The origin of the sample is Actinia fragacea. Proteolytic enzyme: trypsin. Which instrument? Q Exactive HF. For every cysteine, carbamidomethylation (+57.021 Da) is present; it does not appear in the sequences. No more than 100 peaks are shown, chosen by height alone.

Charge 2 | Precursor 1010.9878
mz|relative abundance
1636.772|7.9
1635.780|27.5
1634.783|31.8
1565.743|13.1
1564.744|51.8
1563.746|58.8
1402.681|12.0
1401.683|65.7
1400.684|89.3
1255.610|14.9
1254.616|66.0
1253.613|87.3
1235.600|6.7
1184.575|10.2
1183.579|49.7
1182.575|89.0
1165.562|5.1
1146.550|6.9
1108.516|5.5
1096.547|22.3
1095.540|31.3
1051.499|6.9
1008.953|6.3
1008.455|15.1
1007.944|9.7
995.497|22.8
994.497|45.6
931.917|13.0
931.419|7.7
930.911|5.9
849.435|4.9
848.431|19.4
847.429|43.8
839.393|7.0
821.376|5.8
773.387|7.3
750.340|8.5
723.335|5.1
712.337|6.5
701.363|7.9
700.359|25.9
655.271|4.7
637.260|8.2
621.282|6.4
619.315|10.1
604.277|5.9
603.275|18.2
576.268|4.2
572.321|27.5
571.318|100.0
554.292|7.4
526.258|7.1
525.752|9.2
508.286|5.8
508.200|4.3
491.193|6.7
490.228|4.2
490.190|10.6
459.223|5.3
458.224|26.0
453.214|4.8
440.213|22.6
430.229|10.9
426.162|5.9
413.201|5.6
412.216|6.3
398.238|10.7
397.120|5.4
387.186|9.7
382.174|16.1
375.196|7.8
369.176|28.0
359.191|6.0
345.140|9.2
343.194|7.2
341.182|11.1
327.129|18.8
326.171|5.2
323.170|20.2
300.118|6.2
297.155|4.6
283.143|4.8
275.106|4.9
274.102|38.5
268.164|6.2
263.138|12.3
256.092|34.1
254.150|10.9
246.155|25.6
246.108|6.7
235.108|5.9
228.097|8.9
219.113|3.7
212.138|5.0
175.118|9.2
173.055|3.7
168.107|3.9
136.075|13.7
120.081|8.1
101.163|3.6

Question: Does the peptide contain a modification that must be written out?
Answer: Modifications to report: none.

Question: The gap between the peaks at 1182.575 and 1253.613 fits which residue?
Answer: The spacing comes out at 71.038. That corresponds to alanine (A), residue mass 71.037.

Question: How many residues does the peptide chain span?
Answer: It contains 18 residues.

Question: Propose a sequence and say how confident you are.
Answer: DGTIAYFASTFFEPVEAR, secure

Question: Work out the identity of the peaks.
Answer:
175.118  y1
246.155  y2
375.196  y3
571.318  y5
700.359  y6
847.429  y7
994.497  y8
1095.540  y9
1182.575  y10
1253.613  y11
1400.684  y12
1563.746  y13
1634.783  y14
173.055  b2
274.102  b3
387.186  b4
458.224  b5
621.282  b6
839.393  b8
554.292  y5-NH3
1235.600  y11-H2O
256.092  b3-H2O
369.176  b4-H2O
440.213  b5-H2O
603.275  b6-H2O
750.340  b7-H2O
821.376  b8-H2O
246.108  a3
359.191  a4
430.229  a5
219.113  internal FA
235.108  internal AY
326.171  internal EPV
343.194  internal GTIA
382.174  internal AYF
453.214  internal AYFA
120.081  imm(F)
136.075  imm(Y)
275.106  b3 M+1
459.223  b5 M+1
572.321  y5 M+1
604.277  b6-H2O M+1
701.363  y6 M+1
848.431  y7 M+1
849.435  y7 M+2
995.497  y8 M+1
1096.547  y9 M+1
1183.579  y10 M+1
1184.575  y10 M+2
1254.616  y11 M+1
1255.610  y11 M+2
1401.683  y12 M+1
1402.681  y12 M+2
1564.744  y13 M+1
1565.743  y13 M+2
1635.780  y14 M+1
1636.772  y14 M+2

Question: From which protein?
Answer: Aminopeptidase (LOC116303099, A0A6P8IPN2, Actinia tenebrosa), residues 215 to 232.

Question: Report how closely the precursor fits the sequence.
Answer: By calculation the m/z is 1010.9862, which means an error of +1.6 ppm.